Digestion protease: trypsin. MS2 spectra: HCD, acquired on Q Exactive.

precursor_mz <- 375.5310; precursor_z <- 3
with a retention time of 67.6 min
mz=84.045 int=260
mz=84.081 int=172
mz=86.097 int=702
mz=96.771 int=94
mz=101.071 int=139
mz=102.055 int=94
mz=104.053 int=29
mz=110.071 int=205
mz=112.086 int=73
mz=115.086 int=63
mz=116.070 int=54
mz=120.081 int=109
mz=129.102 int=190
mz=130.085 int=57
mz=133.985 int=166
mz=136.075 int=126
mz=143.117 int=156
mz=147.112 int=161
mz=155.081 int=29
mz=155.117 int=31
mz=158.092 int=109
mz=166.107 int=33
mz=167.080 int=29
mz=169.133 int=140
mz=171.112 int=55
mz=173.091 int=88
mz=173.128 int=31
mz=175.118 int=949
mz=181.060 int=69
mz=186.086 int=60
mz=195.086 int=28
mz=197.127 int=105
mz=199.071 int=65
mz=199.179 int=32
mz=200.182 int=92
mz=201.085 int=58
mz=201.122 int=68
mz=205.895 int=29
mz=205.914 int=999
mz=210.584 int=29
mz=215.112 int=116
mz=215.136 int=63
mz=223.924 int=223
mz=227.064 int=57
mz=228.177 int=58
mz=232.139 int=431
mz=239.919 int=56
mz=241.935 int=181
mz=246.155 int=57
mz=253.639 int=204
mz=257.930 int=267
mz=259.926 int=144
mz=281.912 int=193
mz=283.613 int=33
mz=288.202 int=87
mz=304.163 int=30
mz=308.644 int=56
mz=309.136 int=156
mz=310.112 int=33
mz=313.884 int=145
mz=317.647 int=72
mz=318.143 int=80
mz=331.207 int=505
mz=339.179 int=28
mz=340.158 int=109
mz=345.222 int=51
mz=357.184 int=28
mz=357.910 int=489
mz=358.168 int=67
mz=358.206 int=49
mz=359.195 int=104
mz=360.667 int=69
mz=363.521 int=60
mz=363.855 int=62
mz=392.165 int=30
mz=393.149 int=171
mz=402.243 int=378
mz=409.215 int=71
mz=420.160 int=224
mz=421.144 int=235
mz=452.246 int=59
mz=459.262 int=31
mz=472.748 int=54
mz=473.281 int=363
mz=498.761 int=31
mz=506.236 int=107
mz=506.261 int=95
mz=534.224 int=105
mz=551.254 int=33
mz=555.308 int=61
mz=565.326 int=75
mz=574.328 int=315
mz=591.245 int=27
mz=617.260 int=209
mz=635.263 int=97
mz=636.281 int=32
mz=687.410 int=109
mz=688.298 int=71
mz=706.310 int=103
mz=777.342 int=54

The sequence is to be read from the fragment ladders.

With a charge of 3+, the precursor at m/z 375.5310 amounts to 1123.571 Da as a neutral molecule.

y ions: C-terminus first, starting mass water plus a proton (19.018):
y1 175.118: +156.100 = R
y2 232.139: +57.021 = G
y3 331.207: +99.068 = V
y4 402.243: +71.036 = A
y5 473.281: +71.038 = A
y6 574.328: +101.047 = T
y7 687.410: +113.082 = L/I
Remainder from the last y ion to MH+: 437.17 = unidentified residues

Sequence with mass gaps: (437.17 Da)LTAAVGR. I and L are not distinguished.

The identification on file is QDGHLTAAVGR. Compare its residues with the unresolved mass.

437.17 = QDGH (calculated 437.166)
Peptide mass: 1123.573 Da (calculated).

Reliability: near certain, 99%
Assignments:
m/z 84.045: immonium Q-NH3
m/z 86.097: immonium L/I
m/z 101.071: a1
m/z 110.071: immonium H
m/z 112.086: immonium R-NH3
m/z 158.092: y1-NH3
m/z 166.107: y3 2+
m/z 175.118: y1
m/z 210.584: b4-H2O 2+
m/z 215.112: y2-NH3
m/z 227.064: b2-NH3
m/z 232.139: y2
m/z 310.112: internal DGH
m/z 317.647: b6-H2O 2+
m/z 318.143: b6-NH3 2+
m/z 331.207: y3
m/z 402.243: y4
m/z 409.215: internal GHLT
m/z 420.160: b4-H2O
m/z 421.144: b4-NH3
m/z 473.281: y5
m/z 498.761: y10 2+
m/z 534.224: b5-NH3
m/z 551.254: b5
m/z 574.328: y6
m/z 687.410: y7
m/z 706.310: b7-NH3
m/z 777.342: b8-NH3